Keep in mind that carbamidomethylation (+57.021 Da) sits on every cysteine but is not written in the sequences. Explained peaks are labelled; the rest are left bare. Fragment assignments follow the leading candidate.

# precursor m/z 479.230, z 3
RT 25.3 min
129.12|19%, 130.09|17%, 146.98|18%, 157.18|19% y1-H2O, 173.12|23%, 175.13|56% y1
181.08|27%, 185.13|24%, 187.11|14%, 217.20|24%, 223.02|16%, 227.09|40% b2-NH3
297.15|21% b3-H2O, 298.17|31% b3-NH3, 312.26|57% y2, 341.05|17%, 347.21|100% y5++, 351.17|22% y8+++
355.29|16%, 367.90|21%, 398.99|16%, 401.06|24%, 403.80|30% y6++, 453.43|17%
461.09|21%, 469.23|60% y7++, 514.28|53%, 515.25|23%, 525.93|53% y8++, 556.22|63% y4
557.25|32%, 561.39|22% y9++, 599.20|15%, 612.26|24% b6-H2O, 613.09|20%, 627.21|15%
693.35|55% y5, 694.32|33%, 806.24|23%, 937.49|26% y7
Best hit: QDAAIMLHDEHR
Probability correct: 0.99
Alternatives: n/a
Modifications: none
Calculated mass: 1434.6674 Da
Intensity explained: 56%
Bond coverage: 8 of 11
Measured neutral mass: 1434.668 Da
Order not shown by the fragments: Q1-A3, D9-E10

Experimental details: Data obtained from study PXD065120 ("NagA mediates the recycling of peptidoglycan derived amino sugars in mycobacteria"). Species sampled: Mycolicibacterium smegmatis. The sample: material: whole cells; medium: Middlebrook 7H9; time: mid-exponential phase (OD600 0.8); genotype: nagA deletion mutant. Proteins were cut into peptides with trypsin. Run on Orbitrap Fusion. MS2 resolution: low (0.5 m/z tolerance).